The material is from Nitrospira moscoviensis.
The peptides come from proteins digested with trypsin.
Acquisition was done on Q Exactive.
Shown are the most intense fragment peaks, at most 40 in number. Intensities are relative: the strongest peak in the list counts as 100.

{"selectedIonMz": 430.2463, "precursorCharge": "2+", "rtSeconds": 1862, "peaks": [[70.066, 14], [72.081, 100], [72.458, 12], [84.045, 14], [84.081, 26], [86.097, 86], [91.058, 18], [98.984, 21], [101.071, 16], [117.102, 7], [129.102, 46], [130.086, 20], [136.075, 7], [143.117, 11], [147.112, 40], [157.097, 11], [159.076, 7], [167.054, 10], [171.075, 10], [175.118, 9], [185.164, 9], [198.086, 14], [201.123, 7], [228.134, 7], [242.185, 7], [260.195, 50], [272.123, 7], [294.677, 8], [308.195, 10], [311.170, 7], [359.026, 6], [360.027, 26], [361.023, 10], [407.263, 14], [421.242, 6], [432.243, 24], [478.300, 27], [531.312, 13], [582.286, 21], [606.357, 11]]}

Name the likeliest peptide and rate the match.
QSLVGDLK
Certainty: 0.99

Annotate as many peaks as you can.
72.081 (imm V); 84.045 (imm Q-NH3); 84.081 (imm K-NH3); 86.097 (imm L/I); 101.071 (a1); 129.102 (y1-H2O); 130.086 (y1-NH3); 147.112 (y1); 157.097 (int(VG)); 198.086 (b2-H2O); 201.123 (int(SL)); 242.185 (y2-H2O); 260.195 (y2); 272.123 (int(VGD)); 311.170 (b3-H2O); 421.242 (prec-H2O 2+); 432.243 (y4); 531.312 (y5); 582.286 (b6-H2O)